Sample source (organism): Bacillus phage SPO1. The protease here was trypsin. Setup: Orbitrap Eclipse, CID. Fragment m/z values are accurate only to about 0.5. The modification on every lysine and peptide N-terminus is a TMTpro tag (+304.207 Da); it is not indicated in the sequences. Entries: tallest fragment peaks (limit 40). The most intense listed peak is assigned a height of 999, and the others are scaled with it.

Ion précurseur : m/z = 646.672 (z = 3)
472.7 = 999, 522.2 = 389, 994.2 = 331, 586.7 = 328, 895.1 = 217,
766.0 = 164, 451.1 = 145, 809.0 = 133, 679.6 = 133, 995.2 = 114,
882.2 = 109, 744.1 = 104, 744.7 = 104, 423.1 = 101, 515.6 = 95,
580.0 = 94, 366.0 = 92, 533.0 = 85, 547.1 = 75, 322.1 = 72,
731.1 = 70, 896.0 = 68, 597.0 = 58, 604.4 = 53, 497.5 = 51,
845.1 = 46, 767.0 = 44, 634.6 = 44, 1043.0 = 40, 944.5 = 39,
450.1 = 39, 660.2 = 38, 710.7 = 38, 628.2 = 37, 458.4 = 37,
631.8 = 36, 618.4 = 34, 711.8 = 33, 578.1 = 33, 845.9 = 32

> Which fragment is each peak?
  322.1 y2
  366.0 b4++
  423.1 b5++
  451.1 y3
  472.7 b6++
  497.5 y7++
  522.2 b7++
  580.0 y4
  586.7 b8++
  604.4 y9++
  660.2 b3
  679.6 b9++
  731.1 b4
  744.1 b10++
  766.0 y5
  767.0 y5 13C
  809.0 b11++
  845.1 b5
  882.2 b12++
  895.1 y6
  896.0 y6 13C
  944.5 b6
  994.2 y7
  995.2 y7 13C

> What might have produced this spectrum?
NQLANVVEWEEFR
How sure: very high

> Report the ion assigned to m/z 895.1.
The peak at m/z 895.1 is y6: the last 6 residues (EWEEFR), charge 1+.